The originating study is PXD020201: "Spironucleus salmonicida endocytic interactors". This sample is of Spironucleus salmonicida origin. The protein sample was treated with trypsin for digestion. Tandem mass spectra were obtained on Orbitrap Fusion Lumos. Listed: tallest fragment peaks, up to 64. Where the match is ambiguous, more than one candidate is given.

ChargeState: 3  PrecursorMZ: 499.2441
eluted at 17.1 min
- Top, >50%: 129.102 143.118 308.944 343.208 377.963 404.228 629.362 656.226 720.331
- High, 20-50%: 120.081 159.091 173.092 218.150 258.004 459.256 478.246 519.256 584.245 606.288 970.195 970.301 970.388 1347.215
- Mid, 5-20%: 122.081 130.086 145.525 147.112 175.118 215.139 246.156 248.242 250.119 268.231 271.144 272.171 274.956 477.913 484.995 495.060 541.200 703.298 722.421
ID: GIKTTAGM[Oxidation]NSDWAK 0.99
Elemental formula: C63H102N18O22S
Protein match: Transglutaminase/protease-like domain-containing protein (SS50377_15023, V6LW09)
Position in protein: 136-149
Taxon: Spironucleus salmonicida
Observed mass: 1494.710 Da
Labelled peaks: 147.11 (y1) | 218.15 (y2) | 404.23 (y3) | 519.26 (y4) | 606.29 (y5) | 720.33 (y6) | 629.36 (b7) | 129.10 (y1-H2O) | 130.09 (y1-NH3) | 703.30 (y6-NH3) | 143.12 (a2) | 477.91 (precursor-CH4SO^3+) | 159.09 (imm(W)) | 478.25 (precursor-CH4SO^3+ isotope)